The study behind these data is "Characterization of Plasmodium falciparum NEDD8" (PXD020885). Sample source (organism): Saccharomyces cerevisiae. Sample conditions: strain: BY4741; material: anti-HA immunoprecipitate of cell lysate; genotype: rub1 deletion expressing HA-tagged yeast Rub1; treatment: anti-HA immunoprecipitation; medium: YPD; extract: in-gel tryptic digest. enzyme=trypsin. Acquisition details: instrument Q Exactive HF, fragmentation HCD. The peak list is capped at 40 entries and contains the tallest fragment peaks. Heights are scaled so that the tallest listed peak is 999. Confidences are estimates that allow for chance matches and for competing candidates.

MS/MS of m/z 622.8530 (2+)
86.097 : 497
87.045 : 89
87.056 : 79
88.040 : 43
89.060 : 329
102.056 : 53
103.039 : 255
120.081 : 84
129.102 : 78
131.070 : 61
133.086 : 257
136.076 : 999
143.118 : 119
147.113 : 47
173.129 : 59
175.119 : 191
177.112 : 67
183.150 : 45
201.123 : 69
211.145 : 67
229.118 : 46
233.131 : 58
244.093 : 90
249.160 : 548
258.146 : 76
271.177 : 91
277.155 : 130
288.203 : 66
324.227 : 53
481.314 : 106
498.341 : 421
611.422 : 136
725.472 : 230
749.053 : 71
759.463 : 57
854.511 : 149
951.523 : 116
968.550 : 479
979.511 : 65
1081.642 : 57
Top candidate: YLNENLPILR
Conf.: confident, 99%
Could also be: none close
Molecular formula: C57H93N15O16
Intensity explained: 70%
Bond coverage: 8 of 9
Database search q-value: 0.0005
Protein's organism: Saccharomyces cerevisiae
Order not fixed by the main ion series: P7-I8
Annotated peaks: 175.119: y_1 | 288.203: y_2 | 498.341: y_4 | 611.422: y_5 | 725.472: y_6 | 854.511: y_7 | 968.550: y_8 | 1081.642: y_9 | 277.155: b_2 | 271.177: y_2-NH3 | 481.314: y_4-NH3 | 951.523: y_8-NH3 | 249.160: a_2 | 183.150: int(LP-CO) | 211.145: int(LP) | 244.093: int(NE) | 324.227: int(LPI) | 86.097: imm L/I | 87.056: imm N | 102.056: imm E | 136.076: imm Y